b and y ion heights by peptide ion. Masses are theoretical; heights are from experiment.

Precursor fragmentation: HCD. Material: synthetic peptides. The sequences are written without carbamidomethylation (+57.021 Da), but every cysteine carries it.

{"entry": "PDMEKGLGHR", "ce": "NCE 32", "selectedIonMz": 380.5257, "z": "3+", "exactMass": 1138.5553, "mz_values": [156.593, 175.119, 213.087, 241.645, 270.156, 312.178, 334.204, 344.127, 369.199, 398.725, 464.245, 473.170, 482.283, 521.759, 539.305, 667.400, 796.442], "intensity_values": [2, 72, 34, 3, 3, 10, 18, 10, 69, 6, 14, 4, 23, 22, 100, 36, 22], "label": ["y2++", "y1", "b2", "y4++", "y5++", "y2", "y6++", "b3", "y3", "y7++", "y8++", "b4", "y4", "y9++", "y5", "y6", "y7"]}

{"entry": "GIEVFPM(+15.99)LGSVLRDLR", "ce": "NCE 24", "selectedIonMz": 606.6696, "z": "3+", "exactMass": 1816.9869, "mz_values": [171.113, 288.203, 300.155, 399.224, 458.272, 546.292, 588.332, 636.858, 710.392, 759.927, 824.448], "intensity_values": [28, 15, 27, 16, 2, 8, 3, 100, 86, 58, 83], "label": ["b2", "y2", "b3", "b4", "y8++", "b5", "y10++", "y11++", "y12++", "y13++", "y14++"]}

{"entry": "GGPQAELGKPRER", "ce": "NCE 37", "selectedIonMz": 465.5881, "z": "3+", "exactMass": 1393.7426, "mz_values": [115.050, 175.119, 212.103, 279.161, 304.162, 343.209, 371.720, 428.262, 492.783, 528.301, 557.315, 592.331, 640.857, 710.347, 742.432, 855.516, 1055.596], "intensity_values": [4, 36, 5, 3, 3, 6, 13, 41, 31, 100, 12, 61, 11, 2, 8, 3, 2], "label": ["b2", "y1", "b3", "y4++", "y2", "y5++", "y6++", "y7++", "y8++", "y9++", "y4", "y10++", "y11++", "b8", "y6", "y7", "y9"]}

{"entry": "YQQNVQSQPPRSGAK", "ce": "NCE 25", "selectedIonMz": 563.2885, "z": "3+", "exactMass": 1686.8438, "mz_values": [292.129, 356.709, 420.188, 464.254, 528.283, 534.231, 577.817, 633.299, 634.839, 698.868, 712.410, 761.358, 762.898, 927.501], "intensity_values": [34, 8, 5, 6, 20, 3, 11, 5, 28, 100, 11, 1, 6, 2], "label": ["b2", "y7++", "b3", "y9++", "y10++", "b4", "y11++", "b5", "y12++", "y13++", "y7", "b6", "y14++", "y9"]}

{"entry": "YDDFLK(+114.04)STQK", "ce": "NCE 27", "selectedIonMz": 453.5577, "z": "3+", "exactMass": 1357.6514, "mz_values": [147.113, 275.171, 279.098, 353.198, 376.219, 394.124, 409.740, 463.251, 483.274, 540.788, 541.193, 598.301, 654.277, 705.389, 818.473, 965.541], "intensity_values": [25, 10, 24, 18, 14, 43, 11, 100, 13, 8, 17, 14, 13, 54, 21, 4], "label": ["y1", "y2", "b2", "y5++", "y3", "b3", "y6++", "y4", "y7++", "y8++", "b4", "y9++", "b5", "y5", "y6", "y7"]}

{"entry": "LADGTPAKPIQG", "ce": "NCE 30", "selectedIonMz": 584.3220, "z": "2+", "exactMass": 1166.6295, "mz_values": [185.128, 204.098, 300.155, 355.713, 357.177, 414.235, 426.235, 458.225, 542.330, 613.367, 710.420, 754.409, 811.467, 851.462, 868.489, 964.546, 983.516, 1054.553], "intensity_values": [27, 16, 14, 9, 4, 32, 2, 13, 8, 4, 100, 1, 5, 2, 9, 7, 21, 5], "label": ["b2", "y2", "b3", "y7++", "b4", "y4", "b9++", "b5", "y5", "y6", "y7", "b8", "y8", "b9", "y9", "b10", "y10", "y11"]}

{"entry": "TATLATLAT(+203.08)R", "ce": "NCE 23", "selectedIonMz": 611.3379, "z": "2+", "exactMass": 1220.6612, "mz_values": [173.092, 175.119, 274.140, 387.224, 458.261, 479.246, 525.295, 550.283, 559.309, 663.367, 672.393, 743.430, 764.415, 835.452, 948.536, 1049.584], "intensity_values": [49, 6, 51, 24, 27, 15, 2, 54, 9, 29, 5, 2, 96, 100, 39, 29], "label": ["b2", "y1", "b3", "b4", "b5", "y2", "y8++", "y3", "b6", "y4", "b7", "b8", "y5", "y6", "y7", "y8"]}

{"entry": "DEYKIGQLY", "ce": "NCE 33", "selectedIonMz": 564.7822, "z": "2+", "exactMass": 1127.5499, "mz_values": [182.081, 245.077, 295.165, 408.140, 417.703, 423.224, 480.245, 536.235, 593.329, 649.319, 706.341, 721.424, 834.399, 884.488, 947.483], "intensity_values": [100, 70, 35, 14, 2, 2, 2, 9, 6, 26, 10, 34, 46, 57, 12], "label": ["y1", "b2", "y2", "b3", "b7++", "y3", "y4", "b4", "y5", "b5", "b6", "y6", "b7", "y7", "b8"]}

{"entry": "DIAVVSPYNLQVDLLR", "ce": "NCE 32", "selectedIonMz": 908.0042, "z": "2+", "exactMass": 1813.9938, "mz_values": [175.119, 229.118, 288.203, 300.155, 399.224, 401.287, 498.292, 516.314, 567.319, 585.324, 615.382, 615.846, 659.362, 743.441, 856.525, 970.568, 1133.631, 1230.684, 1299.694, 1317.716, 1416.785, 1515.853, 1586.890], "intensity_values": [4, 41, 2, 100, 47, 13, 7, 6, 1, 2, 5, 11, 6, 8, 5, 6, 5, 60, 2, 67, 37, 3, 2], "label": ["y1", "b2", "y2", "b3", "b4", "y3", "b5", "y4", "y9++", "b6", "y5", "y10++", "y11++", "y6", "y7", "y8", "y9", "y10", "b12", "y11", "y12", "y13", "y14"]}

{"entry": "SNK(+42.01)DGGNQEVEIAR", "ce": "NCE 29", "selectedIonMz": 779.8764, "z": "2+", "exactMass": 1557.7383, "mz_values": [175.119, 202.082, 246.156, 359.240, 372.188, 487.215, 488.283, 544.236, 587.351, 601.258, 679.339, 715.301, 716.394, 736.360, 843.359, 844.452, 958.495, 972.402, 1015.517, 1071.470, 1072.538, 1187.565, 1200.513, 1357.671], "intensity_values": [16, 12, 42, 26, 44, 12, 54, 1, 28, 1, 32, 4, 26, 3, 3, 25, 19, 2, 23, 3, 87, 100, 1, 10], "label": ["y1", "b2", "y2", "y3", "b3", "b4", "y4", "b5", "y5", "b6", "y12++", "b7", "y6", "y13++", "b8", "y7", "y8", "b9", "y9", "b10", "y10", "y11", "b11", "y12"]}

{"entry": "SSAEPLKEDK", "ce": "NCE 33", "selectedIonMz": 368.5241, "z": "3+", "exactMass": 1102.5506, "mz_values": [147.113, 175.071, 262.140, 316.684, 365.211, 391.182, 519.277, 632.361, 729.414, 858.457], "intensity_values": [45, 17, 30, 2, 65, 33, 53, 34, 100, 5], "label": ["y1", "b2", "y2", "y5++", "y6++", "y3", "y4", "y5", "y6", "y7"]}

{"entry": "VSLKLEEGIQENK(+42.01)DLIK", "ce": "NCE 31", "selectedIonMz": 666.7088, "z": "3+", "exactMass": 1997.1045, "mz_values": [147.113, 187.108, 260.197, 373.281, 428.287, 485.284, 488.308, 515.282, 541.371, 549.314, 658.413, 755.909, 772.456, 799.456, 813.423, 856.477, 901.499, 950.025, 969.562, 1029.557, 1097.620], "intensity_values": [43, 10, 21, 11, 3, 3, 19, 4, 11, 4, 22, 4, 54, 11, 15, 100, 80, 10, 32, 50, 11], "label": ["y1", "b2", "y2", "y3", "b4", "b9++", "y4", "y8++", "b5", "b10++", "y5", "b13++", "y6", "b7", "b14++", "b8", "y7", "y16++", "b9", "y8", "b10"]}